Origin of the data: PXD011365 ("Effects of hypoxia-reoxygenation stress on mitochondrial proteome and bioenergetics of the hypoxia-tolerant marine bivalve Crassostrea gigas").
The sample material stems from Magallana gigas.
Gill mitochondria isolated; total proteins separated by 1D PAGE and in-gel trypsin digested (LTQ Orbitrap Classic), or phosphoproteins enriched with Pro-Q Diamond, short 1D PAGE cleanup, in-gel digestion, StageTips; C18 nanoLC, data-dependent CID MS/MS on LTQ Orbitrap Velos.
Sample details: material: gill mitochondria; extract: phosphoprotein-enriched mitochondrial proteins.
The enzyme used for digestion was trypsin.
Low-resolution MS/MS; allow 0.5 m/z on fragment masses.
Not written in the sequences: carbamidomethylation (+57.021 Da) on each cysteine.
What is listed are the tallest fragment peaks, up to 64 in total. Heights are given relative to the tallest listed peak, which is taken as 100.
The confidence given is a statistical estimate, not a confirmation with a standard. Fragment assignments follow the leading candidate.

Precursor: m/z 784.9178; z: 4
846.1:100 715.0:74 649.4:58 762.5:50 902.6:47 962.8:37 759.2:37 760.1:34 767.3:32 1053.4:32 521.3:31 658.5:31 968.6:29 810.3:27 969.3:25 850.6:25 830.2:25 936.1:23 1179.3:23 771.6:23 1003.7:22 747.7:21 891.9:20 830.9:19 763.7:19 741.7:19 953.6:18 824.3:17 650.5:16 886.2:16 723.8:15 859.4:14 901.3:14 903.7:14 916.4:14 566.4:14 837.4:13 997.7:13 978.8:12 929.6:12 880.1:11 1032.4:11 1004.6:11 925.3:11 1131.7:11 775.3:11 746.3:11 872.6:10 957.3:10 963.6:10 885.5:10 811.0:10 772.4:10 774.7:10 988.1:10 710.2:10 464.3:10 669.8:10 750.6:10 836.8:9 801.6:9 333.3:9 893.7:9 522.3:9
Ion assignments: 333.3: y3 | 464.3: y4 | 521.3: y5 | 522.3: y5 isotope | 649.4: y6 | 650.5: y6 isotope | 762.5: y7 | 763.7: y7 isotope | 810.3: b15++ or y15++ | 846.1: y16++ | 850.6: b16-H2O++ | 902.6: y17++ | 962.8: y9 | 988.1: b18++ | 1003.7: y19++ | 1032.4: b9 | 1053.4: y20++ | 1131.7: b10 | 1179.3: b22-H2O++
Top hit: TMTELQQSIVTTLATVQESLTVLQGMVSK
Estimated probability: 0.90
Other candidates: none found
Calculated mass: 3135.6407 Da | Precursor error: +0.4 ppm | Matched intensity: 41% | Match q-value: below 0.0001 | Species: Magallana gigas | Measured neutral mass: 3135.642 Da | Residues whose order the peaks leave open: T1-I9, A14-E18, S19-L20, T21-V22, V27-K29